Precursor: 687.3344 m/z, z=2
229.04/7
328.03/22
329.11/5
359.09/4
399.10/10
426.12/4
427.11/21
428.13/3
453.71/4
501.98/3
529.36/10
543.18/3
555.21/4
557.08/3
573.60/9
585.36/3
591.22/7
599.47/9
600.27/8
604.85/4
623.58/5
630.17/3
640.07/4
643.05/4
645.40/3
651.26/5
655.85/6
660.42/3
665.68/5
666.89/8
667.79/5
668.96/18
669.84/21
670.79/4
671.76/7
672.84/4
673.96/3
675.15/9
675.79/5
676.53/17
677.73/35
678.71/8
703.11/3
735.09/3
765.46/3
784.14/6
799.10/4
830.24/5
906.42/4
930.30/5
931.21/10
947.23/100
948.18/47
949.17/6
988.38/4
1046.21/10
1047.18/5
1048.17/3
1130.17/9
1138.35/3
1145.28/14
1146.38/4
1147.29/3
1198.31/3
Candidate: VEVVPDGMTSDPK (almost certain, 99%)
Modified residues: none
Theoretical neutral mass: 1372.6544 Da
Mass error: -0.1 ppm
Source protein: Glycosyltransferase (KP509_16G058500, A0A8T2T3C3)
Stretches of unproven order: V1-E2, P5-D6, G7-S10, P12-K13
Interpreted peaks: 359.09 y3 | 735.09 y7 | 947.23 y9 | 1046.21 y10 | 1145.28 y11 | 573.60 y11++ | 229.04 b2 | 328.03 b3 | 427.11 b4 | 1130.17 b11 | 930.30 y9-NH3 | 399.10 a4 | 948.18 y9 isotope | 1047.18 y10 isotope | 1146.38 y11 isotope

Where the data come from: The sample originates from Ceratopteris richardii. Sample details: run type: fraction series; material: frond extract; extract: native extract, size exclusion chromatography. Protease: trypsin. Note that the instrument was Orbitrap Fusion. Fragments were measured at unit resolution, so match them within 0.5 m/z.